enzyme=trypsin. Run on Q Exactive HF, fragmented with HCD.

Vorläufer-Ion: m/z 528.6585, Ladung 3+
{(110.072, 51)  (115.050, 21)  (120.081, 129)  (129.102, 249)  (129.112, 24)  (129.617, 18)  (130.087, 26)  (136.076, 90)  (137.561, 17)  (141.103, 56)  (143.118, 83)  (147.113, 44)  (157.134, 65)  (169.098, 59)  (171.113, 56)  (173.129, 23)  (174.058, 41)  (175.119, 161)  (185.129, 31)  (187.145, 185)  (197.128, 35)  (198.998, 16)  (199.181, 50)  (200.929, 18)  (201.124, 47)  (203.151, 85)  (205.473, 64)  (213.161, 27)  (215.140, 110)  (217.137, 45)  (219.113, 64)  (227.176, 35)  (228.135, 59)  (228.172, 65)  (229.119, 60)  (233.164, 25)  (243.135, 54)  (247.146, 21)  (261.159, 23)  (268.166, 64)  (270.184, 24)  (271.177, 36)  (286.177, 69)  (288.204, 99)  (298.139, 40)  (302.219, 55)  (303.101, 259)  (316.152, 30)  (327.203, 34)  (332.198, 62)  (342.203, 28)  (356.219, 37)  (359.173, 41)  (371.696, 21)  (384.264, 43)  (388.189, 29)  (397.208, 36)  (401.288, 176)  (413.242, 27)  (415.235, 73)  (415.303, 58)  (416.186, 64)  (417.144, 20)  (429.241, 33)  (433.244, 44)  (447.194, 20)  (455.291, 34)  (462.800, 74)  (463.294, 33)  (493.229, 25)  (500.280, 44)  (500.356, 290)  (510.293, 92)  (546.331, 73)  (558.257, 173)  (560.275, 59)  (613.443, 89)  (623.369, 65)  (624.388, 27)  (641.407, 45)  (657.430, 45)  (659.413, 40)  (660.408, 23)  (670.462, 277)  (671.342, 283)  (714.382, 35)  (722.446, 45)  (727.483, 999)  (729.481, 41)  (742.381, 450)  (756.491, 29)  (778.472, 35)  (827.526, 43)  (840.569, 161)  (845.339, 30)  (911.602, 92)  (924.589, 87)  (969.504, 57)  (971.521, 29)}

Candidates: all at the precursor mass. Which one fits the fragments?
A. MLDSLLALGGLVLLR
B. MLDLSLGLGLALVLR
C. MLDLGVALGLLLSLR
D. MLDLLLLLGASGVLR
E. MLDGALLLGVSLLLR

Option A: MLDSLLALGGLVLLR.

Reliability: confident
Assigned peaks:
- y(7), 727.483
- y(4), 500.356
- y(6), 670.462
- y(3), 401.288
- y(8), 840.569
- y(1), 175.119
- y(2), 288.204
- y(9), 911.602
- y(5), 613.443
- b(5), 560.275
- int(LGG), 228.135
- a(2), 217.137
- y(3)-NH3, 384.264
- int(LDS-H2O), 298.139
- y(2)-NH3, 271.177
- int(GGLV), 327.203
- int(LDS), 316.152
- b(10), 971.521
- imm(R), 129.112
- int(GLV), 270.184
- b(4), 447.194